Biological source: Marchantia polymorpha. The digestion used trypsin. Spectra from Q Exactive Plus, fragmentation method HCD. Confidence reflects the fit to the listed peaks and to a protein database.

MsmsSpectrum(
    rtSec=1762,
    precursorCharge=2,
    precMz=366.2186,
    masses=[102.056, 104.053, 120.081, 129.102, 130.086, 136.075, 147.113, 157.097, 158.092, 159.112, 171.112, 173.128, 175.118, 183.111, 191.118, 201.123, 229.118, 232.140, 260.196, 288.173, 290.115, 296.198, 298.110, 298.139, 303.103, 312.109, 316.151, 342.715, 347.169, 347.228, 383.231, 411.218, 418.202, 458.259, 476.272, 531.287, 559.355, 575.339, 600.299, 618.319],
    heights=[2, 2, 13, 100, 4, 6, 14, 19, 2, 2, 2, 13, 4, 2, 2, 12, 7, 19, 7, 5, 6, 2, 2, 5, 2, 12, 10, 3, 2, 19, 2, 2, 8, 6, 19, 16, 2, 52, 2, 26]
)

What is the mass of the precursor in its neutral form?
730.423 Da, obtained as 2 × (m/z − 1.00728).

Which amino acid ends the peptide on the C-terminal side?
Lysine, i.e. K.

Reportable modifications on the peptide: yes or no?
No, none.

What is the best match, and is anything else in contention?
GVVESLK
Certainty: firm, 98%
Alternatives: n/a

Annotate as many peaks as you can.
102.06 [imm. E]; 129.10 [a2]; 130.09 [y1-NH3]; 147.11 [y1]; 157.10 [b2]; 173.13 [internal-SL-CO]; 183.11 [internal-SL-H2O]; 201.12 [internal-SL]; 229.12 [internal-VE]; 260.20 [y2]; 288.17 [y5(2+)]; 298.14 [internal-VES-H2O]; 316.15 [internal-VES]; 347.23 [y3]; 458.26 [y4-H2O]; 476.27 [y4]; 575.34 [y5]

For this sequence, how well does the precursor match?
Theoretical m/z 366.2185; mass error +0.2 ppm.

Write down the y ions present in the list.
y1, y2, y3, y4 and y5.

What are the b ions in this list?
b2.